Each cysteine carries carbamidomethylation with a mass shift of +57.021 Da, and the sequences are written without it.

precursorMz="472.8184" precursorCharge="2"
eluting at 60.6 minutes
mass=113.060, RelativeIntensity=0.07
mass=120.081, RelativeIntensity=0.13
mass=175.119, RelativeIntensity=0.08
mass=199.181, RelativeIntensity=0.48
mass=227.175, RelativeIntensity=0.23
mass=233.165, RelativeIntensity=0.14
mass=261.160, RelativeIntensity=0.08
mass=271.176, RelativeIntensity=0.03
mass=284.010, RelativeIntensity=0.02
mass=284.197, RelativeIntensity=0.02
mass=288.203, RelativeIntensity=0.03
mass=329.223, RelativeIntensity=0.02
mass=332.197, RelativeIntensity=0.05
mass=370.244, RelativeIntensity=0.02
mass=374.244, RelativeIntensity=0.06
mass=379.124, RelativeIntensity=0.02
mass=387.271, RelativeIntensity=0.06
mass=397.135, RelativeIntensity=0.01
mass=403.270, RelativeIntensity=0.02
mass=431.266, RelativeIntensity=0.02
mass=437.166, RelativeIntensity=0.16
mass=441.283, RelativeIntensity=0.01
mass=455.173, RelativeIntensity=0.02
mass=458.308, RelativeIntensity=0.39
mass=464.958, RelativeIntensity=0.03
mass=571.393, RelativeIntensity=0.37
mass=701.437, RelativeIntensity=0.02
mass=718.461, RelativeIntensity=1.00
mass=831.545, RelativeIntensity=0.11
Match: LLFLAVLR
ID confidence: firm, 99%
Other candidates: n/a
Mods: none | Monoisotopic mass: 943.6219 Da | Mass error: +0.4 ppm | Backbone bonds with an ion: 7 of 7 | Measured neutral mass: 943.622 Da | Residues whose order the peaks leave open: none
Peak assignments: immonium F = 120.081, y1 = 175.119, a2 = 199.181, b2 = 227.175, internal LF-CO = 233.165, internal LF = 261.160, y2-NH3 = 271.176, internal LAV = 284.197, y2 = 288.203, internal FLA = 332.197, y3-NH3 = 370.244, b3 = 374.244, y3 = 387.271, internal FLAV = 431.266, y4-NH3 = 441.283, y4 = 458.308, y5 = 571.393, y6-NH3 = 701.437, y6 = 718.461, y7 = 831.545

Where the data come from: The biological material was derived from Homo sapiens. Enzymatic digestion was performed using trypsin. Fragmentation by HCD.